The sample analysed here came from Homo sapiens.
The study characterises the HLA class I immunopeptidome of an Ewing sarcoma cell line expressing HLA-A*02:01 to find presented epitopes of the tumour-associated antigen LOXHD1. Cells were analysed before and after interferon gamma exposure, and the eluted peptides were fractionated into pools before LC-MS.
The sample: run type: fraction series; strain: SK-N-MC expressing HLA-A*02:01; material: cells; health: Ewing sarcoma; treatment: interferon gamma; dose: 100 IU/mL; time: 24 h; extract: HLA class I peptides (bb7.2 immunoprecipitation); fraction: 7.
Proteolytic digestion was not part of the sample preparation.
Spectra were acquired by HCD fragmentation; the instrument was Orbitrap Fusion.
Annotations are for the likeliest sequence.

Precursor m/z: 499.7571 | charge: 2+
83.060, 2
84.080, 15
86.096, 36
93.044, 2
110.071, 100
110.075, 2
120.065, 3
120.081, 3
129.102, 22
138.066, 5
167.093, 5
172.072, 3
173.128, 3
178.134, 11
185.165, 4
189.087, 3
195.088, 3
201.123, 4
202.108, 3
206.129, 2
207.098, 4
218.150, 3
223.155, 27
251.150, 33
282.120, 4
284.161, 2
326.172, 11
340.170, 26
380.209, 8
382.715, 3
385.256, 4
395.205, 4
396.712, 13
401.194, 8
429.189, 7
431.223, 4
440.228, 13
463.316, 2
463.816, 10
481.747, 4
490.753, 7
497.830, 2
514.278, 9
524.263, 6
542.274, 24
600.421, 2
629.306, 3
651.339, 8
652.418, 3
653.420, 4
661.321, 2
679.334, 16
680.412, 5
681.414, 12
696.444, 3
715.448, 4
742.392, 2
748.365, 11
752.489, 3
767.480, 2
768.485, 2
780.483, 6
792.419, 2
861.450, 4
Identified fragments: 86.096 immonium L/I, 110.071 immonium H, 120.065 y1, 120.081 immonium F, 167.093 internal-GH-28, 173.128 internal-LS-28, 189.087 y2-18, 195.088 internal-GH, 201.123 internal-LS, 207.098 y2, 223.155 a2, 251.150 b2, 282.120 internal-SGH, 340.170 b6(2+), 380.209 b3-18, 395.205 internal-SGHL, 396.712 b7(2+), 429.189 internal-FSGH, 431.223 y8(2+), 440.228 b8(2+), 490.753 precursor-18(2+), 514.278 a5, 524.263 b5-18, 542.274 b5, 651.339 a6, 661.321 b6-18, 679.334 b6, 748.365 y7, 792.419 b7, 861.450 y8
Rank 1: HLFSGHLST
Confidence: 99%
Elemental formula: C45H67N13O13; Monoisotopic mass: 997.4981 Da; Matched intensity: 70%; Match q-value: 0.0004; Measured neutral mass: 997.500 Da